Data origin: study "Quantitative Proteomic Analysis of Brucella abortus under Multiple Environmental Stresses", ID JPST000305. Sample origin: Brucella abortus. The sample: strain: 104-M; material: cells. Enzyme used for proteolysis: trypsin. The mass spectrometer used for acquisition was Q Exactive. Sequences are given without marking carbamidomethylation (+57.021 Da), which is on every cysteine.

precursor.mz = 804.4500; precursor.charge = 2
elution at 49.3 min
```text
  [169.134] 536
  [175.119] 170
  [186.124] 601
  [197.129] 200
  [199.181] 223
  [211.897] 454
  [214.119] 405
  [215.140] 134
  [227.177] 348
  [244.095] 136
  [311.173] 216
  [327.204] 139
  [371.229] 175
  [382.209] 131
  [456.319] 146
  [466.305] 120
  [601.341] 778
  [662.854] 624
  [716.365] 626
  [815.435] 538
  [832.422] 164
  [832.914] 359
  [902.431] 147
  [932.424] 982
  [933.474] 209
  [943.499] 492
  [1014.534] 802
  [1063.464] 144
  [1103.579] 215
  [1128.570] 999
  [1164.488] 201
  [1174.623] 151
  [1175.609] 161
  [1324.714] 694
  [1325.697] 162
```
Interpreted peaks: PV-CO internal (169.134); y1 (175.119); VN-CO internal (186.124); PV internal (197.129); VN internal (214.119); PVN internal (311.173); PVNA internal (382.209); y5 (601.341); y12 2+ (662.854); y6 (716.365); y7 (815.435); y8 (943.499); y9 (1014.534); y10 (1128.570); b12-H2O (1174.623); b12-NH3 (1175.609); y12 (1324.714)
Peptide: LGIPVNAQVDGQLQR
Match confidence: 0.99
Not ruled out: none close
PTMs: none
Formula: C69H118N22O22
Calculated monoisotopic mass: 1606.8791 Da
Precursor mass error: +3.9 ppm
Bonds covered: 8 of 14
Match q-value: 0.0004
Protein's organism: Brucella abortus
Observed mass: 1606.885 Da